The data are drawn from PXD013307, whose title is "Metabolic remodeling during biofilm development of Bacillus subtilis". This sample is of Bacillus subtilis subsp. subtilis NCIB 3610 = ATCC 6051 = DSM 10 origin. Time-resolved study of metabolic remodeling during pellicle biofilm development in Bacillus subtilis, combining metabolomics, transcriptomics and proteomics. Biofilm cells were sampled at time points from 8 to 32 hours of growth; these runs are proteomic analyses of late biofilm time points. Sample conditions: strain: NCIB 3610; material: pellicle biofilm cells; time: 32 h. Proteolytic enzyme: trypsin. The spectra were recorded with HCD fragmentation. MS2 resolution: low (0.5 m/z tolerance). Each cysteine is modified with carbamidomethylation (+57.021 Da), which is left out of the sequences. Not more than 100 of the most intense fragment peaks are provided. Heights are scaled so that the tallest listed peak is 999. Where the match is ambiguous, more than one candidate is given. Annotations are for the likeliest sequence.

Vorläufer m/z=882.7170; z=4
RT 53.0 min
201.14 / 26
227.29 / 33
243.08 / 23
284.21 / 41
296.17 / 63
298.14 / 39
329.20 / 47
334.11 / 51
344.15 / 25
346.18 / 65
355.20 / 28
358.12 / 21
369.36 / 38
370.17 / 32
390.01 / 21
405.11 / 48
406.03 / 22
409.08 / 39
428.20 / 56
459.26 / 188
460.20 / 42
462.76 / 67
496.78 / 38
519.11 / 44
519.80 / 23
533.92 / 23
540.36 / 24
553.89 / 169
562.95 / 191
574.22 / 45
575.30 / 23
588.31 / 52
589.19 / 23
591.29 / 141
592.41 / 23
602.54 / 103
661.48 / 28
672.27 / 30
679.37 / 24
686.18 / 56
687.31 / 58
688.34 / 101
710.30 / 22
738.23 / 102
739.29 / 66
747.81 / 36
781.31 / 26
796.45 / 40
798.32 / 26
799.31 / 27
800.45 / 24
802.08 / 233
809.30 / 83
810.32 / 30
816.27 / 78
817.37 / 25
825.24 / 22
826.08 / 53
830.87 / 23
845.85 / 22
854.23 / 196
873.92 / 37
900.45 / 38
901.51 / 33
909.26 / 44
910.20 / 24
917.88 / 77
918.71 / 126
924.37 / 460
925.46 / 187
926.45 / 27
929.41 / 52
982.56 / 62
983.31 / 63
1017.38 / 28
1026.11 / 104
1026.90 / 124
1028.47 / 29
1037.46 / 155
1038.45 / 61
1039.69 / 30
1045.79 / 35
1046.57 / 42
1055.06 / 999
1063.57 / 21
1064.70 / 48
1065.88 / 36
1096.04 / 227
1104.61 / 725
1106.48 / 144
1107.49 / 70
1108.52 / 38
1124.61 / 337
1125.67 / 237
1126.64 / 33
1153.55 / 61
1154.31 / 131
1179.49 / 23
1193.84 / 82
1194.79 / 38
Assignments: 346.18: y(3), 459.26: y(4), 688.34: y(6), 816.27: y(7), 929.41: y(8), 1028.47: y(9), 854.23: y(16) 2+, 982.56: y(18) 2+, 1026.11: y(19) 2+, 1055.06: y(20) 2+, 1153.55: y(22) 2+, 802.08: y(23) 3+, 428.20: b(4), 591.29: b(5), 738.23: b(6), 809.30: b(7), 924.37: b(8), 1037.46: b(9), 562.95: b(10) 2+, 1096.04: b(21) 2+, 798.32: y(7)-H2O, 799.31: y(7)-NH3, 1106.48: b(10)-H2O, 553.89: b(10)-H2O 2+, 1193.84: b(23) 2+ or y(23)-NH3 2+, 460.20: y(4) isotope, 592.41: b(5) isotope, 810.32: b(7) isotope, 817.37: y(7) isotope, 925.46: b(8) isotope, 1038.45: b(9) isotope
Sequences that fit:
* RGDVYFADLSPVVGSEQGGVRPVLVIQNDIGNR via the M+1 peak (prob. 0.75)
* RGDVYFADLSPVVGSEQ[Deamidated]GGVRPVLVIQNDIGNR (prob. 0.10)
* another sequence or form (prob. 0.15)
From protein: Endoribonuclease EndoA (ndoA, P96622)
Protein positions: 5-37
Precursor neutral mass: 3526.839 Da (M+1 peak)